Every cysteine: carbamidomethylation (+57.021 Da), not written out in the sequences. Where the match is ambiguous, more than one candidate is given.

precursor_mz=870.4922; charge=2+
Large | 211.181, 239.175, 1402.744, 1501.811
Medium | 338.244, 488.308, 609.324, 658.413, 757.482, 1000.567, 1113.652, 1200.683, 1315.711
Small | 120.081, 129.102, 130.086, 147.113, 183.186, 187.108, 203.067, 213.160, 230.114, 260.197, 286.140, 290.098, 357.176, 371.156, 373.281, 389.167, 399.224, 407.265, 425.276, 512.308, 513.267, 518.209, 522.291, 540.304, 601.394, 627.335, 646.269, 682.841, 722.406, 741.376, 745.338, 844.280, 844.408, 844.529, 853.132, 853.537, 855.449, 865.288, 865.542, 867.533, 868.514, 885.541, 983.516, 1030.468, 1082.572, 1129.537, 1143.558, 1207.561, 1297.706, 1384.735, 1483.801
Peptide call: [Delta:H(2)C(2)]-VLVSDSIDQVGIDILK - likely
Observed mass: 1738.970 Da
Explained peaks: 129.102 (y1-H2O+), 130.086 (y1-NH3+), 147.113 (y1+), 187.108 (internal VS), 203.067 (internal SD), 211.181 (a2+), 213.160 (internal LV), 239.175 (b2+), 260.197 (y2+), 286.140 (internal GID), 290.098 (internal SDS), 338.244 (b3+), 357.176 (internal IDQ), 373.281 (y3+), 389.167 (internal VSDS), 399.224 (internal GIDI), 407.265 (b4-H2O+), 425.276 (b4+), 488.308 (y4+), 512.308 (a5+), 522.291 (b5-H2O+), 540.304 (b5+), 601.394 (y5+), 609.324 (b6-H2O+), 627.335 (b6+), 658.413 (y6+), 722.406 (b7-H2O+), 757.482 (y7+), 855.449 (b8+), 867.533 (y8-H2O+), 868.514 (y8-NH3+), 885.541 (y8+), 1000.567 (y9+), 1082.572 (b10+), 1113.652 (y10+), 1200.683 (y11+), 1297.706 (y12-H2O+), 1315.711 (y12+), 1384.735 (y13-H2O+), 1402.744 (y13+), 1483.801 (y14-H2O+), 1501.811 (y14+)

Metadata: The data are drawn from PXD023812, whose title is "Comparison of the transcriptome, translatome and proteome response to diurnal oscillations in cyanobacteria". The origin of the sample is Synechocystis sp. PCC 6803 substr. GT-I. Sample details: strain: PCC 6803 substrain GT-I; material: cells; medium: BG-11; setting: turbidostat photobioreactor, artificial day-night light regime, 7% CO2. Proteolytic enzyme: trypsin. Note that the data were acquired on Q Exactive HF with HCD fragmentation.